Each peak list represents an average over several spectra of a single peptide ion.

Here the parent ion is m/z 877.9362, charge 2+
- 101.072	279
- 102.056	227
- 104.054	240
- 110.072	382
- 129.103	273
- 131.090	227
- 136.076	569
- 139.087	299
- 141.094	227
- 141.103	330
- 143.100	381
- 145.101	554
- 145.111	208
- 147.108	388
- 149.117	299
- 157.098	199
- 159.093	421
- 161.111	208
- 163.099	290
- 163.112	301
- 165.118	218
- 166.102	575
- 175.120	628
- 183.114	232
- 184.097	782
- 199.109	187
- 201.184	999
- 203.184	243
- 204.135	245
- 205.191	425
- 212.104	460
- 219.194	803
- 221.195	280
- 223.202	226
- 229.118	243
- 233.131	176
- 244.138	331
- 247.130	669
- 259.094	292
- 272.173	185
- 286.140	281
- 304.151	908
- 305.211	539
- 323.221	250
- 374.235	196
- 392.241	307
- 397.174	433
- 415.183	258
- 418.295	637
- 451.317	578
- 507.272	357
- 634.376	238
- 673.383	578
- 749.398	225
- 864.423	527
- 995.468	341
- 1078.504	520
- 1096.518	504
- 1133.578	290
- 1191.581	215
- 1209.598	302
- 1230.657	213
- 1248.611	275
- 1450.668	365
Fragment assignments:
y1 +R	175.120
y5	673.383
y9	1133.578
y10 +D	1248.611
b1 +[+304.2054]-S	392.241
b2 +N[+0.9840]	507.272
imm. Q	101.072
imm. W	159.093
tag ion	305.211
Top hit: [+304.2054]-SN[+0.9840]DTPFDALWQR
Confidence in the match: very likely, 90%
Theoretical neutral mass: 1753.8578 Da | Explained intensity: 15% | Bond coverage: 5 of 11 | Residues whose order the peaks leave open: T4-D7, A8-Q11

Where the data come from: The biological material was derived from Escherichia coli. Note that fragmentation was by HCD.